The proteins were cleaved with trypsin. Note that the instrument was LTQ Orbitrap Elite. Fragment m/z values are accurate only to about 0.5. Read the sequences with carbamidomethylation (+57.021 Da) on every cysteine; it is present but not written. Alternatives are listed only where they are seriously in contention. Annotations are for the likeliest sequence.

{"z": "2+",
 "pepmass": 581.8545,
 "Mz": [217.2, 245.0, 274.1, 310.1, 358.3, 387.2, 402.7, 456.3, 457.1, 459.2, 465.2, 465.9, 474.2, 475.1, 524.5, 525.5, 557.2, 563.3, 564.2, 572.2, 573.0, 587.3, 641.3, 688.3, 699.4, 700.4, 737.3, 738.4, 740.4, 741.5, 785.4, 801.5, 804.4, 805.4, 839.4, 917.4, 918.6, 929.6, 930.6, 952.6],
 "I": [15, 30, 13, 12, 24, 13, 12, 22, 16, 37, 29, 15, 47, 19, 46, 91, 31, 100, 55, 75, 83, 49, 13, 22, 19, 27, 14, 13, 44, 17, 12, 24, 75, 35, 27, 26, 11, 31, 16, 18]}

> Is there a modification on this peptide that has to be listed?
Yes (a SILAC label on K10).

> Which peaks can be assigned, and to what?
525.5 (y9++), 573.0 (precursor-H2O++), 641.3 (y5), 740.4 (y6), 741.5 (y6 13C), 839.4 (y7), 952.6 (y8)

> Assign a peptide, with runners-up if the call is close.
LPLVVEDFVK[Label:2H(4)], very high, 99%

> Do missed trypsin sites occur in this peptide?
Missed sites: 0.